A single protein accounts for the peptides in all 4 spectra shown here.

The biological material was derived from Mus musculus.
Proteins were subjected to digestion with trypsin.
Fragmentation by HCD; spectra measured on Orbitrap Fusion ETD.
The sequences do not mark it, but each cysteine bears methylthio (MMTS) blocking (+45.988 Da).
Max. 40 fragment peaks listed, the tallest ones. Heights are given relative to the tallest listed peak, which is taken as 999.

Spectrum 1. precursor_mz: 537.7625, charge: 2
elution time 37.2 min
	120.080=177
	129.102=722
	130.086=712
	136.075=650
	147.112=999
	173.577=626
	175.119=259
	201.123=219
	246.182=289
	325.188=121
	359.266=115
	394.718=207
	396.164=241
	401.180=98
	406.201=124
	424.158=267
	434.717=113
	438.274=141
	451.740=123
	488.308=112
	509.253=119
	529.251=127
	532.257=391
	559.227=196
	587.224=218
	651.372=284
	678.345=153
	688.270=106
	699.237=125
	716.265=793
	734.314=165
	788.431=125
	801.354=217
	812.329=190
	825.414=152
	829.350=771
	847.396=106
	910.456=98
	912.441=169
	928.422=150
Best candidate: GDNHYELVK [99%]
Fragment assignments:
	120.080=177 <none>
	129.102=722 <y1-H2O>
	130.086=712 <y1-NH3>
	136.075=650 <Imm-Y>
	147.112=999 <y1>
	173.577=626 <none>
	175.119=259 <none>
	201.123=219 <none>
	246.182=289 <y2>
	325.188=121 <none>
	359.266=115 <y3>
	394.718=207 <y6++>
	396.164=241 <a4>
	401.180=98 <none>
	406.201=124 <internal-YEL>
	424.158=267 <b4>
	434.717=113 <none>
	438.274=141 <none>
	451.740=123 <y7++>
	488.308=112 <y4>
	509.253=119 <y8++>
	529.251=127 <precursor-NH3++>
	532.257=391 <none>
	559.227=196 <a5>
	587.224=218 <b5>
	651.372=284 <y5>
	678.345=153 <none>
	688.270=106 <a6>
	699.237=125 <b6-NH3>
	716.265=793 <b6>
	734.314=165 <none>
	788.431=125 <y6>
	801.354=217 <a7>
	812.329=190 <b7-NH3>
	825.414=152 <none>
	829.350=771 <b7>
	847.396=106 <none>
	910.456=98 <none>
	912.441=169 <none>
	928.422=150 <b8>

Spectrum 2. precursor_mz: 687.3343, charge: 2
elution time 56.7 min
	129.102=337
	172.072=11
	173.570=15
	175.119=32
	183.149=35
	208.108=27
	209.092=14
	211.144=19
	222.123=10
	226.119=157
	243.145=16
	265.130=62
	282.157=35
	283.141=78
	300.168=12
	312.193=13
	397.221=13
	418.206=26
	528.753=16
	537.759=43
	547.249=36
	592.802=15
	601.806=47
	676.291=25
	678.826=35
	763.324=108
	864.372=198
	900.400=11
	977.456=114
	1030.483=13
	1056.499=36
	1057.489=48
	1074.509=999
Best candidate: GNKPLTSEENER [99%]
Fragment assignments:
	129.102=337 <none>
	172.072=11 <b2>
	173.570=15 <none>
	175.119=32 <y1>
	183.149=35 <internal-PL-CO>
	208.108=27 <none>
	209.092=14 <none>
	211.144=19 <internal-PL>
	222.123=10 <none>
	226.119=157 <none>
	243.145=16 <internal-NK>
	265.130=62 <none>
	282.157=35 <b3-H2O>
	283.141=78 <b3-NH3>
	300.168=12 <b3>
	312.193=13 <internal-PLT>
	397.221=13 <b4>
	418.206=26 <y3>
	528.753=16 <y9-H2O++>
	537.759=43 <y9++>
	547.249=36 <y4>
	592.802=15 <y10-H2O++>
	601.806=47 <y10++>
	676.291=25 <y5>
	678.826=35 <precursor-NH3++>
	763.324=108 <y6>
	864.372=198 <y7>
	900.400=11 <none>
	977.456=114 <y8>
	1030.483=13 <none>
	1056.499=36 <y9-H2O>
	1057.489=48 <y9-NH3>
	1074.509=999 <y9>

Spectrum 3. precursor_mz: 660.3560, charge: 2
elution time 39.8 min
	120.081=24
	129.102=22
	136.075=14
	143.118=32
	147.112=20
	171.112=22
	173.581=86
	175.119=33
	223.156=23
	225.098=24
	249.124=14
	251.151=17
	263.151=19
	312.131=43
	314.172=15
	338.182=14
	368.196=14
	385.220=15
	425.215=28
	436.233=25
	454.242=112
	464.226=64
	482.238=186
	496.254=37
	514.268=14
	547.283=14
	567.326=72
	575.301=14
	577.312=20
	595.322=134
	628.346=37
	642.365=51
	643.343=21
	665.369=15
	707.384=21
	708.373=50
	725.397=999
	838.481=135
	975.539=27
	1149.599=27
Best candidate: AVSSHIPPENIR [99%]
Fragment assignments:
	120.081=24 <none>
	129.102=22 <none>
	136.075=14 <none>
	143.118=32 <a2>
	147.112=20 <none>
	171.112=22 <b2>
	173.581=86 <none>
	175.119=33 <y1>
	223.156=23 <internal-HI-CO>
	225.098=24 <internal-SH>
	249.124=14 <none>
	251.151=17 <internal-HI>
	263.151=19 <none>
	312.131=43 <internal-SSH>
	314.172=15 <none>
	338.182=14 <internal-SHI>
	368.196=14 <none>
	385.220=15 <y3-NH3>
	425.215=28 <internal-SSHI>
	436.233=25 <none>
	454.242=112 <a5>
	464.226=64 <b5-H2O>
	482.238=186 <b5>
	496.254=37 <none>
	514.268=14 <y4-NH3>
	547.283=14 <none>
	567.326=72 <a6>
	575.301=14 <y10++>
	577.312=20 <b6-H2O>
	595.322=134 <b6>
	628.346=37 <y5>
	642.365=51 <none>
	643.343=21 <none>
	665.369=15 <none>
	707.384=21 <y6-H2O>
	708.373=50 <y6-NH3>
	725.397=999 <y6>
	838.481=135 <y7>
	975.539=27 <y8>
	1149.599=27 <y10>

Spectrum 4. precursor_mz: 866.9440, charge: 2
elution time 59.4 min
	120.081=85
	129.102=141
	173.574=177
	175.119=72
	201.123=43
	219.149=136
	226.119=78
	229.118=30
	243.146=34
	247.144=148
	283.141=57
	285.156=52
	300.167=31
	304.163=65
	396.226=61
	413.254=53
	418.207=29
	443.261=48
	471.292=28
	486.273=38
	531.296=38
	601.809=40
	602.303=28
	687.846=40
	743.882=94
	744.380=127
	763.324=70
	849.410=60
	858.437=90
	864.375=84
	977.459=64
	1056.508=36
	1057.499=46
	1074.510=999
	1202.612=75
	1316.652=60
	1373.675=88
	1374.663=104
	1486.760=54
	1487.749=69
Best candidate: FVLGNKPLTSEENER [99%]
Fragment assignments:
	120.081=85 <Imm-F>
	129.102=141 <none>
	173.574=177 <none>
	175.119=72 <y1>
	201.123=43 <none>
	219.149=136 <a2>
	226.119=78 <none>
	229.118=30 <none>
	243.146=34 <internal-NK>
	247.144=148 <b2>
	283.141=57 <none>
	285.156=52 <internal-LGN>
	300.167=31 <internal-GNK>
	304.163=65 <y2>
	396.226=61 <none>
	413.254=53 <internal-LGNK>
	418.207=29 <y3>
	443.261=48 <none>
	471.292=28 <none>
	486.273=38 <none>
	531.296=38 <b5>
	601.809=40 <y10++>
	602.303=28 <none>
	687.846=40 <none>
	743.882=94 <y13++>
	744.380=127 <y13++ isotope>
	763.324=70 <y6>
	849.410=60 <none>
	858.437=90 <precursor-NH3++>
	864.375=84 <y7>
	977.459=64 <y8>
	1056.508=36 <y9-H2O>
	1057.499=46 <none>
	1074.510=999 <y9>
	1202.612=75 <y10>
	1316.652=60 <y11>
	1373.675=88 <y12>
	1374.663=104 <none>
	1486.760=54 <y13>
	1487.749=69 <none>

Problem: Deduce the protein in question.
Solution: Predicted gene 5938 (Gm5938, A2AEN9).

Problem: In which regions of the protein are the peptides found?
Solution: GDNHYELVK (91-99), FVLGNKPLTSEENER (123-137), GNKPLTSEENER (126-137), AVSSHIPPENIR (142-153).

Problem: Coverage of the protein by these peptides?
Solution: They cover 22% of the protein, 36 of its 163 residues.